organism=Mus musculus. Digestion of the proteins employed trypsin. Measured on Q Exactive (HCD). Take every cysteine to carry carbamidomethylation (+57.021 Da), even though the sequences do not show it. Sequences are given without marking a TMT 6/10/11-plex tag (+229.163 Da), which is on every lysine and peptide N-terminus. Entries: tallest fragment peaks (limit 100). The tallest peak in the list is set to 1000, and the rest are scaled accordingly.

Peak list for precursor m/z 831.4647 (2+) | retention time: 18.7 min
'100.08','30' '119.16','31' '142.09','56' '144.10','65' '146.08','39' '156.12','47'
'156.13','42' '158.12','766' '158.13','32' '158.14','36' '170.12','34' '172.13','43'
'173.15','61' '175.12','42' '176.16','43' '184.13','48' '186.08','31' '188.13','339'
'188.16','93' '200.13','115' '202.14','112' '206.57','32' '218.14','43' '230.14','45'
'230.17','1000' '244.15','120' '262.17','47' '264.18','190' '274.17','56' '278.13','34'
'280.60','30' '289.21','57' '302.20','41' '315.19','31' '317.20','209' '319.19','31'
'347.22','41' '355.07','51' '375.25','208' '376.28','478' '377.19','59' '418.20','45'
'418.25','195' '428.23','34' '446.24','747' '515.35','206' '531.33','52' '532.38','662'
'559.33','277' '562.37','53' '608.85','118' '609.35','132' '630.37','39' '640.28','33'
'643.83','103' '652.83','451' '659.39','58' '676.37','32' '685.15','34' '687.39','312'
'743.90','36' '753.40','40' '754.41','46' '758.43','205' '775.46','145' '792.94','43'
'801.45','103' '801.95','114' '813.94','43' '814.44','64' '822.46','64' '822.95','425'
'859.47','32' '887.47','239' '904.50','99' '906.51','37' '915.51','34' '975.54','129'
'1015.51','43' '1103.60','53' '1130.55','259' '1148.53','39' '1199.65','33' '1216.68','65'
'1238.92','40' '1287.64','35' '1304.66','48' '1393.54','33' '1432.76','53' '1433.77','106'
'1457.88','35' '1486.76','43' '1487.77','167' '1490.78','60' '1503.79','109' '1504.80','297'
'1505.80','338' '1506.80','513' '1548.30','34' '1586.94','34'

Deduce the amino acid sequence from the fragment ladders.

Since the precursor at m/z 831.4647 has charge 2+, its neutral mass is 1660.915 Da.

The y-ion series, read from the C-terminus, with a start of 19.018 (water plus a proton):
y1 376.28: +357.26 = K(+229.16)
y2 532.38: +156.10 = R
y4 775.46: +243.08 = a gap (could be D + Q, or E + N, in either order)
y5 904.50: +129.04 = E
y6 975.54: +71.04 = A
y7 1103.60: +128.06 = Q
y8 1216.68: +113.08 = L/I
Last y -> MH+ (whole peptide): 445.24 = a gap (could be D + T, or E + S, after taking off the terminal +229.16, in either order)

b-ion ladder, read starting at the N-terminus, from a single proton (1.007):
b1 317.20: +316.19 = S with the terminal +229.16
b2 446.24: +129.04 = E
b3 559.33: +113.09 = L/I
b4 687.39: +128.06 = Q
b5 758.43: +71.04 = A
b6 887.47: +129.04 = E
b7 1015.51: +128.04 = Q
b8 1130.55: +115.04 = D
From the final b ion to the whole peptide (MH+ minus water): 513.36 = a gap (could be K(+229.16) + R, in either order)

The spectrum matches SEIQAEQDRK, whose calculated mass is 1660.915 Da. The steps do not tell L from I, so the letters chosen there are not shown by the ladders.

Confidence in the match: 99%
Fragment annotation: 230.17 whole tag; 446.24 b2; 532.38 y2; 376.28 y1; 822.95 parent-NH3^2; 687.39 b4; 559.33 b3; 1130.55 b8; 887.47 b6; 317.20 b1; 515.35 y2-NH3; 758.43 b5; 418.25 a2; 775.46 y4; 609.35 y8^2 M+1; 975.54 y6; 608.85 y8^2; 643.83 b9^2; 904.50 y5; 1216.68 y8; 822.46 parent-H2O^2; 659.39 a4; 289.21 a1; 1103.60 y7; 531.33 a3; 1015.51 b7; 630.37 y3-NH3; 428.23 b2-H2O; 1199.65 y8-NH3; 859.47 a6